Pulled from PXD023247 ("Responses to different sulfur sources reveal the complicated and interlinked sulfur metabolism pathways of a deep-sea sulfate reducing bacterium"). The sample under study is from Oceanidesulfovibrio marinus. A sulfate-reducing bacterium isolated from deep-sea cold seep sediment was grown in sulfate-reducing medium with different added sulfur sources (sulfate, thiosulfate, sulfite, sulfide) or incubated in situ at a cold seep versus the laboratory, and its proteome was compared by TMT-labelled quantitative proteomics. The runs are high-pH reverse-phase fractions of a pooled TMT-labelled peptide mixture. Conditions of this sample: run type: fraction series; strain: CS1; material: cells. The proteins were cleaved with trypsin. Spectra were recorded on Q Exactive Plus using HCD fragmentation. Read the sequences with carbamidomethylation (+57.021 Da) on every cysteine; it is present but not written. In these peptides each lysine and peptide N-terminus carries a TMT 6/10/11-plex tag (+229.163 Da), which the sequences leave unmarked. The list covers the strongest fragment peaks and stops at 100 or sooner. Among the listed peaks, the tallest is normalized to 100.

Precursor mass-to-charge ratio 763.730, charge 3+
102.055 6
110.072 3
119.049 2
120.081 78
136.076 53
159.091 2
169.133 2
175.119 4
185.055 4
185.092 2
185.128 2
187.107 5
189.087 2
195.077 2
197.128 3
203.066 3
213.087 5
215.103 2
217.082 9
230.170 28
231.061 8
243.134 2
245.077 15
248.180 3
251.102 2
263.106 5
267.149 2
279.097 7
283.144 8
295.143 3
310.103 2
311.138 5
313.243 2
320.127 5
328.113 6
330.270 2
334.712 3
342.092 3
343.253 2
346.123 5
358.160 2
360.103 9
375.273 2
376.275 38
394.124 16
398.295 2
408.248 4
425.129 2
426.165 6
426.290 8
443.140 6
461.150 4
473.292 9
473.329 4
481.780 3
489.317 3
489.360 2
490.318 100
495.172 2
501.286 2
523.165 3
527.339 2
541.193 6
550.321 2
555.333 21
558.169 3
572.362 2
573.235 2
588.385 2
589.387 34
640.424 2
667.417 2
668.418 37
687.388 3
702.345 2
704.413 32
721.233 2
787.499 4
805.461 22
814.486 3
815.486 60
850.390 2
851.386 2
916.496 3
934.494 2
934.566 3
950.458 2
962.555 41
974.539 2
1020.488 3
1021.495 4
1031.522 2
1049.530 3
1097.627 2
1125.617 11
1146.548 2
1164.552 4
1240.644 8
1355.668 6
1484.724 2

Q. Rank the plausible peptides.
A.
* PVELFFYDDETDVNK: 0.99

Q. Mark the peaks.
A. y1 376.28; y2 490.32; y3 589.39; y4 704.41; y5 805.46; y7 1049.53; y8 1164.55; b2 426.29; b3 555.33; b4 668.42; b5 815.49; b6 962.56; b7 1125.62; b8 1240.64; b9 1355.67; b10 1484.72; y2-NH3 473.29; y3-NH3 572.36; y4-NH3 687.39; y6-H2O 916.50; y7-H2O 1031.52; y8-H2O 1146.55; a2 398.30; a3 527.34; a4 640.42; a7 1097.63; int(DV-CO) 187.11; int(TD-CO) 189.09; int(DD-CO) 203.07; int(DV) 215.10; int(TD) 217.08; int(DD) 231.06; int(EL) 243.13; int(DE) 245.08; int(YD-CO) 251.10; int(FF-CO) 267.15; int(YD) 279.10; int(FY-CO) 283.14; int(FF) 295.14; int(FY) 311.14; int(DET-H2O) 328.11; int(DDE-H2O) 342.09; int(DET) 346.12; int(DDE) 360.10; int(YDD) 394.12; int(FYD) 426.17; int(DDET) 461.15; int(YDDE) 523.17; int(FYDD) 541.19; int(FFYD) 573.24; imm E 102.06; imm F 120.08; imm Y 136.08; whole tag 230.17

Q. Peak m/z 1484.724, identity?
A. What appears at m/z 1484.724 is b10, namely the first 10 residues (PVELFFYDDE), charge 1+.

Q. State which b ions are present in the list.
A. b2, b3, b4, b5, b6, b7, b8, b9 and b10.

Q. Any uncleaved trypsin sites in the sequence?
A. Zero missed sites.